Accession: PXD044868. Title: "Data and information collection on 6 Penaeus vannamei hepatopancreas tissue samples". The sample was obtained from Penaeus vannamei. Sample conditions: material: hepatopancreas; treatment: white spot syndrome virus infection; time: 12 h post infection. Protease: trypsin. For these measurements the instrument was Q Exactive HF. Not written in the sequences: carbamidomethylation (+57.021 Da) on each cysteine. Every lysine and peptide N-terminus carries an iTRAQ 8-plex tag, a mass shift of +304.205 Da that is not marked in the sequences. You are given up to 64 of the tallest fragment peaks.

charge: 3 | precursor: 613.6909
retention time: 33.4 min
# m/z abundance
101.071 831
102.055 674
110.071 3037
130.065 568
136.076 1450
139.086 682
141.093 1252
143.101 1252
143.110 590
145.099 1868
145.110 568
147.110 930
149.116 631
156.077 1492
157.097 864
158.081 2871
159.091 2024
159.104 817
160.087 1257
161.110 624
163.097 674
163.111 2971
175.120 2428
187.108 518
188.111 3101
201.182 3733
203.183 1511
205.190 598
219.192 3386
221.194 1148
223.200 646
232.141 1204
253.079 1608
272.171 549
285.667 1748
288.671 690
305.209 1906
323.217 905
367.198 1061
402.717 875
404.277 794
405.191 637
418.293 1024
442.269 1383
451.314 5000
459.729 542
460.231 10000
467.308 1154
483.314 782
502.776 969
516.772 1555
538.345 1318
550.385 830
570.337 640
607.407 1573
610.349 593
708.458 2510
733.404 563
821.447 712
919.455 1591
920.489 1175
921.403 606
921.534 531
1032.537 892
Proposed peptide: HQYADLVTGVK, probability 0.99
Formula: C69[13C]14H135N21[15N]2O23
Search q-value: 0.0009
Order not fixed by the main ion series: none
Peak assignments:
immonium Q: 101.071
immonium H: 110.071
immonium Y: 136.076
b2 2+: 285.667
whole tag: 305.209
b3 2+: 367.198
b4 2+: 402.717
b1: 442.269
y1: 451.314
b5 2+: 460.231
b6 2+: 516.772
y2: 550.385
y3: 607.407
y4: 708.458
b5: 919.455
b6: 1032.537